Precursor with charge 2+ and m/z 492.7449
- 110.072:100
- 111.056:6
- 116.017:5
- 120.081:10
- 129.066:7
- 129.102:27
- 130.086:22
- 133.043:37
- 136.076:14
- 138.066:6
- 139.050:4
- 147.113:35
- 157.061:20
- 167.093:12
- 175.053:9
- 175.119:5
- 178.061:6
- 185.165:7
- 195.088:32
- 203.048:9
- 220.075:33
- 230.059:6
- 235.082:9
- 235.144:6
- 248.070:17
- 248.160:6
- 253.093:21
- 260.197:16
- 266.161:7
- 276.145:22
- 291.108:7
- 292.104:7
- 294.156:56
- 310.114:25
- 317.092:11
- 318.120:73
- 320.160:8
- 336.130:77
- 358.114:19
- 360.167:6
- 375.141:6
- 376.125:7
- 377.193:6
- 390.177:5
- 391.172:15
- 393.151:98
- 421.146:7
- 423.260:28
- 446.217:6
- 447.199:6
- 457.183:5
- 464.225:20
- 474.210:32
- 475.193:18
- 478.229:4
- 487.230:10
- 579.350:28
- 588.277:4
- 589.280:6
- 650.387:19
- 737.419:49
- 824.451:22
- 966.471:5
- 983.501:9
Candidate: C(+57.02)SSAGVYLK
Reliability: firm, 99%
Mods: carbamidomethylation on C1; Chemical formula: C42H69N11O14S; Calculated mass: 983.4746 Da; Bonds covered: 7 of 8; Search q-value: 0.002; Observed mass: 983.475 Da; Residues the ladder does not order: G5-V6
Fragment matches:
- 110.072:100 = n/a
- 111.056:6 = n/a
- 116.017:5 = n/a
- 120.081:10 = n/a
- 129.066:7 = n/a
- 129.102:27 = y1-H2O
- 130.086:22 = y1-NH3
- 133.043:37 = a1
- 136.076:14 = imm. Y
- 138.066:6 = n/a
- 139.050:4 = n/a
- 147.113:35 = y1
- 157.061:20 = n/a
- 167.093:12 = n/a
- 175.053:9 = n/a
- 175.119:5 = n/a
- 178.061:6 = n/a
- 185.165:7 = n/a
- 195.088:32 = n/a
- 203.048:9 = n/a
- 220.075:33 = a2
- 230.059:6 = b2-H2O
- 235.082:9 = n/a
- 235.144:6 = n/a
- 248.070:17 = b2
- 248.160:6 = n/a
- 253.093:21 = n/a
- 260.197:16 = y2
- 266.161:7 = n/a
- 276.145:22 = n/a
- 291.108:7 = n/a
- 292.104:7 = n/a
- 294.156:56 = n/a
- 310.114:25 = n/a
- 317.092:11 = b3-H2O
- 318.120:73 = n/a
- 320.160:8 = int GVY
- 336.130:77 = n/a
- 358.114:19 = n/a
- 360.167:6 = n/a
- 375.141:6 = n/a
- 376.125:7 = n/a
- 377.193:6 = n/a
- 390.177:5 = n/a
- 391.172:15 = n/a
- 393.151:98 = n/a
- 421.146:7 = n/a
- 423.260:28 = y3
- 446.217:6 = n/a
- 447.199:6 = n/a
- 457.183:5 = n/a
- 464.225:20 = n/a
- 474.210:32 = n/a
- 475.193:18 = n/a
- 478.229:4 = n/a
- 487.230:10 = n/a
- 579.350:28 = y5
- 588.277:4 = n/a
- 589.280:6 = n/a
- 650.387:19 = y6
- 737.419:49 = y7
- 824.451:22 = y8
- 966.471:5 = n/a
- 983.501:9 = n/a

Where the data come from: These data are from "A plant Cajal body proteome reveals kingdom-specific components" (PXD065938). Species of origin: Nicotiana benthamiana. Conditions of this sample: material: leaf; extract: streptavidin-enriched biotinylated proteins; treatment: biotin labelling; method: Q Exactive HF, top7; pooled peak list. Cleavage enzyme: trypsin. Multiply charged fragments may be listed at their singly charged m/z, since the data were charge-deconvoluted.